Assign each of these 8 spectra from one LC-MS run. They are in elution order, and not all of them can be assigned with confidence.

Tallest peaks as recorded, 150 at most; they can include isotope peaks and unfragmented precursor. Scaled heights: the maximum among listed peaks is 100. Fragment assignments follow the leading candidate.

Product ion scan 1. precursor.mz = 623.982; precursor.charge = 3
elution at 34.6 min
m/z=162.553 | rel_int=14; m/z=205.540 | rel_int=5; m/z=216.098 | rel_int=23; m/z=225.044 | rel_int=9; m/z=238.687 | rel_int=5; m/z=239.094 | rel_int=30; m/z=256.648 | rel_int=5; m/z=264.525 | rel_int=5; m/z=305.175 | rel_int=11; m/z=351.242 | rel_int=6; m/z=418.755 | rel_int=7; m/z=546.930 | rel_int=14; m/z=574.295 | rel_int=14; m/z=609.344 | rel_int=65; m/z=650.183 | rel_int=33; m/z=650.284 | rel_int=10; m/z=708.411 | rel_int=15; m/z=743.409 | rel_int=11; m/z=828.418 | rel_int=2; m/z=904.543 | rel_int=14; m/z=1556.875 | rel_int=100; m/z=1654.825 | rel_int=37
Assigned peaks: 256.648 = y4++ | 609.344 = y5+ | 305.175 = y5++ | 708.411 = y6+ | 904.543 = y8+ | 1654.825 = y15+ | 216.098 = b2+ | 743.409 = y14-H3PO4++ | 1556.875 = y15-H3PO4+
Likeliest peptide: SQAATRPSS(ph)PVVPHLSR
Est. probability: 65%
Also possible: SQAATRPS(ph)SPVVPHLSR, probability 15%; SQAAT(ph)RPSSPVVPHLSR, probability 10%
The peaks do not settle the modification site.

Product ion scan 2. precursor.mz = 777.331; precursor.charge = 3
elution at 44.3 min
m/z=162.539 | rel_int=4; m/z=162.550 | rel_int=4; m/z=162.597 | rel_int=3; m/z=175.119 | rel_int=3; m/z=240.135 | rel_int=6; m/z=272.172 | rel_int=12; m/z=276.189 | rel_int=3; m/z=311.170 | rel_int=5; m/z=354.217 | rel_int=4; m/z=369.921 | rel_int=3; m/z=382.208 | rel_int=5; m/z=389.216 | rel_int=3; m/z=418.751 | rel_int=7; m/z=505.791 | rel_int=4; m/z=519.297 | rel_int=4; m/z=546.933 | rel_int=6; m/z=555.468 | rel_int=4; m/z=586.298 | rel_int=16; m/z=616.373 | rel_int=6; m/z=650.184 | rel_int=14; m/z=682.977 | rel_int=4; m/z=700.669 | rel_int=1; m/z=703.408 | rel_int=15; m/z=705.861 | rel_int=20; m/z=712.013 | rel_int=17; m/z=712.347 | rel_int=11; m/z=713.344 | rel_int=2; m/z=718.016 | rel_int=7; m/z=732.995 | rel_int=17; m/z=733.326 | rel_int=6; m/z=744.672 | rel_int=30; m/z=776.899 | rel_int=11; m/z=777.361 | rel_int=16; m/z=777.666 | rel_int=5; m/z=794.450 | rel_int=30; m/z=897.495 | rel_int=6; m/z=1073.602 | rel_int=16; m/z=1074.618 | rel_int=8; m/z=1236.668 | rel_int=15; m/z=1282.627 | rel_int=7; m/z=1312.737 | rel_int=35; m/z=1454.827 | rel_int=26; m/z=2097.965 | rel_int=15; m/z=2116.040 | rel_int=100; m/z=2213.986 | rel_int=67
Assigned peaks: 175.119 = y1+ | 616.373 = y5+ | 703.408 = y6+ | 897.495 = y8+ | 505.791 = y9++ | 1236.668 = y11+ | 744.672 = precursor-H3PO4+++
Likeliest peptide: ANSS(ph)DSERS(ph)PELGHSTQVLR
Est. probability: 35%
Also possible: ANS(ph)SDSERS(ph)PELGHSTQVLR, probability 25%; ANSSDS(ph)ERS(ph)PELGHSTQVLR, probability 15%; ANS(ph)S(ph)DSERSPELGHSTQVLR, probability 5%; other, probability 20%
The peaks do not settle the modification site.

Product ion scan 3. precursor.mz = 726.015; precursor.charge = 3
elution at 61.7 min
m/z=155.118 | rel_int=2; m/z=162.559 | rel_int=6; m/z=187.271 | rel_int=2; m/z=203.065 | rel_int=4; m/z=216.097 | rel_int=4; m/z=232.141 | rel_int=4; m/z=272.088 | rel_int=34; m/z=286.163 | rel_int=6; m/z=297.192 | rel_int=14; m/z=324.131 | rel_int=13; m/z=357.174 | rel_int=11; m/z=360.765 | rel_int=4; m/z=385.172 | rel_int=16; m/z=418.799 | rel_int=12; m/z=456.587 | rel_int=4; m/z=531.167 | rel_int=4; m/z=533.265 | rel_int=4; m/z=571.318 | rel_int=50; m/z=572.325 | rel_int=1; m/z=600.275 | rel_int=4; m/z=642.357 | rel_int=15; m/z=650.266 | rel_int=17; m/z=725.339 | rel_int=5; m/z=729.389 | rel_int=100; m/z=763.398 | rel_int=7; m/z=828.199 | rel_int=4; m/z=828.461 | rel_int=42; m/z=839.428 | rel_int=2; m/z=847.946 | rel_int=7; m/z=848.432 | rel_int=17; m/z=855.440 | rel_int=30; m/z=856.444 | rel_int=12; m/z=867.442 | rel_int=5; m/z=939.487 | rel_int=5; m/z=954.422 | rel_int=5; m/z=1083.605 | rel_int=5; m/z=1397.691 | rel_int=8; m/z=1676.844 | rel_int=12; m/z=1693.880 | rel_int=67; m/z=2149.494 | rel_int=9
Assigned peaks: 232.141 = y2+ | 571.318 = y5+ | 286.163 = y5++ | 642.357 = y6+ | 729.389 = y7+ | 828.461 = y8+ | 1397.691 = y13+ | 763.398 = y14++ | 1693.880 = y16+ | 203.065 = b2+ | 939.487 = y9-NH3+ | 1676.844 = y16-NH3+ | 272.088 = b3-H3PO4+ | 385.172 = b4-H3PO4+ | 216.097 = int. QS | 297.192 = int. PAK | 572.325 = y5+ M+1
Likeliest peptide: SDS(ph)LPAKPEQSQVSAPLEGR
Est. probability: 90%
Also possible: S(ph)DSLPAKPEQSQVSAPLEGR, probability 5%
The peaks do not settle the modification site.
Modified residues: phosphorylation on S3; Formula: C88H147N26O36P; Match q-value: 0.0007; From protein: Uncharacterized protein rab11fip5b isoform X1 (rab11fip5b, A0A6P6QT71); Protein positions: 426-445; Order not shown by the fragments: S1-D2, S3-L4, P5-A6, P8-Q12, P16-E18, G19-R20

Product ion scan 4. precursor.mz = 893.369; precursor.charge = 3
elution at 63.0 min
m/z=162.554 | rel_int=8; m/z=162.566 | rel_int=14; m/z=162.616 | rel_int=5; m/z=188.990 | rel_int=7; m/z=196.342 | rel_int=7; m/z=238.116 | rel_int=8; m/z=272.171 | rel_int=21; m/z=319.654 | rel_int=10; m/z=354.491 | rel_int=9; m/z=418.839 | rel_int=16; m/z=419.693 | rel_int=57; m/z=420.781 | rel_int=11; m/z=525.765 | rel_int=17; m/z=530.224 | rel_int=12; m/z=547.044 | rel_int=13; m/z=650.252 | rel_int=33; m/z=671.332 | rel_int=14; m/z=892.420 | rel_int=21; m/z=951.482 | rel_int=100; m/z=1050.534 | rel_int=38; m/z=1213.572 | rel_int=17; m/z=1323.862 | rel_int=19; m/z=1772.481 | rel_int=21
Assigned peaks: 272.171 = y2+ | 319.654 = b6++ | 419.693 = b8++ | 1050.534 = b10+ | 525.765 = b10++ | 1213.572 = b11+ | 671.332 = b12++
Likeliest peptide: ARTDHGAEIVYQS(ph)PDISM(ox)DGS(ph)PR
Est. probability: 55%
Also possible: ARTDHGAEIVYQSPDIS(ph)M(ox)DGS(ph)PR, probability 25%; ARTDHGAEIVYQS(ph)PDIS(ph)M(ox)DGSPR, probability 5%
The peaks do not settle the modification site.

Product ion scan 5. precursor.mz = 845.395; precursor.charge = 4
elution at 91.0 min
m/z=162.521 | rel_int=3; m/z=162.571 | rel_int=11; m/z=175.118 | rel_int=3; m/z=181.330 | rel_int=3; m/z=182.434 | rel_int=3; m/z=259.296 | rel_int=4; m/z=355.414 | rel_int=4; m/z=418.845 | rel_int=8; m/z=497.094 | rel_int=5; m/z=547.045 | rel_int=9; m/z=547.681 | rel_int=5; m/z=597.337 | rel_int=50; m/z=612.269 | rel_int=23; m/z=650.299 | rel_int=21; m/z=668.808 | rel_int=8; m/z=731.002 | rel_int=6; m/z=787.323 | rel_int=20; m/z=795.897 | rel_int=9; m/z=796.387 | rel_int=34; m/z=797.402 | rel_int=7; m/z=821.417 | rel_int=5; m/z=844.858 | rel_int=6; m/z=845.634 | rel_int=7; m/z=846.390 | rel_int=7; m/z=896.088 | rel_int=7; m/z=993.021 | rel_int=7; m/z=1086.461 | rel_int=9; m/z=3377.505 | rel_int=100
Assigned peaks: 175.118 = y1+ | 597.337 = y5+ | 787.323 = b7+ | 1086.461 = b10+ | 612.269 = b11++ | 668.808 = b12++
Likeliest peptide: REEAEGDLGEHLIESPGSSSHLLGNS(ph)PPLDR
Est. probability: 40%
Also possible: REEAEGDLGEHLIES(ph)PGSSSHLLGNSPPLDR, probability 10%; other, probability 50%
The peaks do not settle the modification site.

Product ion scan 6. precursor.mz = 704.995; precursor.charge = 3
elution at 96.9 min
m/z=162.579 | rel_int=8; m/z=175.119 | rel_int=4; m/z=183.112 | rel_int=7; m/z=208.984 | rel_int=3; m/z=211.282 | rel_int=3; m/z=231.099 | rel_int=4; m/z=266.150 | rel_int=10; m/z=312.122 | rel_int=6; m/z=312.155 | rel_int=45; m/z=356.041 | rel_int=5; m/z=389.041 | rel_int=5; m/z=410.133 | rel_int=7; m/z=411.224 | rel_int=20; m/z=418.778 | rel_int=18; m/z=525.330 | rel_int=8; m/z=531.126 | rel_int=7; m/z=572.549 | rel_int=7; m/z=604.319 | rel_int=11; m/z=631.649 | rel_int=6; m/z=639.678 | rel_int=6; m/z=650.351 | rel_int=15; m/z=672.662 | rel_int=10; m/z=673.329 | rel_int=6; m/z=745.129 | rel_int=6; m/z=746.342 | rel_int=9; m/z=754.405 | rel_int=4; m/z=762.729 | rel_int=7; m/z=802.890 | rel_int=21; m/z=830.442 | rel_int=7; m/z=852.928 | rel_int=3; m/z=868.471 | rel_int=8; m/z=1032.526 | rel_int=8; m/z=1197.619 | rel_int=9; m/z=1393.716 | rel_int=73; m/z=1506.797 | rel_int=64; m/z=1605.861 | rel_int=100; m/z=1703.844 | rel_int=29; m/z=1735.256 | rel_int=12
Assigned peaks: 175.119 = y1+ | 525.330 = y4+ | 746.342 = y13++ | 802.890 = y14++ | 1703.844 = y15+ | 410.133 = b3+ | 604.319 = y11-H3PO4++ | 1393.716 = y13-H3PO4+ | 1506.797 = y14-H3PO4+ | 1605.861 = y15-H3PO4+ | 183.112 = b2-H3PO4+ | 312.155 = b3-H3PO4+ | 411.224 = b4-H3PO4+ | 231.099 = int. TE
Likeliest peptide: S(ph)LEVLSVTEQGS(ph)PTPPRR
Est. probability: 50%
Also possible: S(ph)LEVLSVTEQGSPT(ph)PPRR, probability 30%; S(ph)LEVLSVT(ph)EQGSPTPPRR, probability 5%
The peaks do not settle the modification site.

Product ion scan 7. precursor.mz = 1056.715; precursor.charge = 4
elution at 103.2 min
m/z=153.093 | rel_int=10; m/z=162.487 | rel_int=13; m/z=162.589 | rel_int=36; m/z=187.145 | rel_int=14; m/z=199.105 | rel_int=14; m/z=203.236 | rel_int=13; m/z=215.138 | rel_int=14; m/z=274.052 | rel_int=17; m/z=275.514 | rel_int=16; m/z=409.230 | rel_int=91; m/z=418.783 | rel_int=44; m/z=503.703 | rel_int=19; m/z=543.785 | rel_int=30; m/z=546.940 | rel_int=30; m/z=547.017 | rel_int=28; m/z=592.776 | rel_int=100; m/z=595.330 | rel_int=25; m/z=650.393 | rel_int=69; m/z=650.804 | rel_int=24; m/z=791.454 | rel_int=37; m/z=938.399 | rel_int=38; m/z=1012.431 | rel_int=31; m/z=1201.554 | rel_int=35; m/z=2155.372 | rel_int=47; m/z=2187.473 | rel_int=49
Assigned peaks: 409.230 = y3+ | 595.330 = y5+ | 791.454 = y7+ | 592.776 = y10++ | 215.138 = b2+ | 543.785 = y10-H3PO4++ | 187.145 = a2+
Likeliest peptide: TLAIELLDKANNPDHSTHS(ph)DAEEDDIDPES(ph)PVSVPHR
Est. probability: 25%
Also possible: TLAIELLDKANNPDHS(ph)THSDAEEDDIDPES(ph)PVSVPHR, probability 20%; TLAIELLDKANNPDHST(ph)HSDAEEDDIDPES(ph)PVSVPHR, probability 10%; other, probability 45%
The peaks do not settle the modification site.

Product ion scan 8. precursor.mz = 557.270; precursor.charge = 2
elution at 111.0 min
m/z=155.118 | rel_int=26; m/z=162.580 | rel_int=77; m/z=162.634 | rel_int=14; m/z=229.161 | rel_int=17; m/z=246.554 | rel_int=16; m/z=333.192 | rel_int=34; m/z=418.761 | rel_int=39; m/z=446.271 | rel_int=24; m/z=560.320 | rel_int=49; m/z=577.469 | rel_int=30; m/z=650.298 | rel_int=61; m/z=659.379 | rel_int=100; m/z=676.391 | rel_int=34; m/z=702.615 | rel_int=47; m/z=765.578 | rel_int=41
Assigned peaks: 333.192 = y2+ | 446.271 = y3+ | 560.320 = y4+ | 659.379 = y5+
Likeliest peptide: SS(ph)SLVNLWK
Est. probability: 50%
Also possible: S(ph)SSLVNLWK, probability 30%; SSS(ph)LVNLWK, probability 20%
The peaks do not settle the modification site.

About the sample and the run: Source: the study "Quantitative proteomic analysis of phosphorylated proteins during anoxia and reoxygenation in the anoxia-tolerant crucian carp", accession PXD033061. The biological source of the sample is Carassius carassius. The study asks how protein phosphorylation in the brain and liver of the anoxia-tolerant crucian carp changes during anoxia and reoxygenation. Fish were kept 5 days in normoxia, 5 days in anoxia, or 5 days in anoxia followed by 1 day of reoxygenation, and phosphopeptides were quantified label-free. This deposit holds only brain runs. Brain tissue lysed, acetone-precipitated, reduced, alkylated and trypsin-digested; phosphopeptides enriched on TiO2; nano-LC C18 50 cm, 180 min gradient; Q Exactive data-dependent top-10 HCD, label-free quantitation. Sample conditions: material: brain; extract: phosphopeptides (TiO2 enrichment). Proteolysis: trypsin. Spectra from Q Exactive.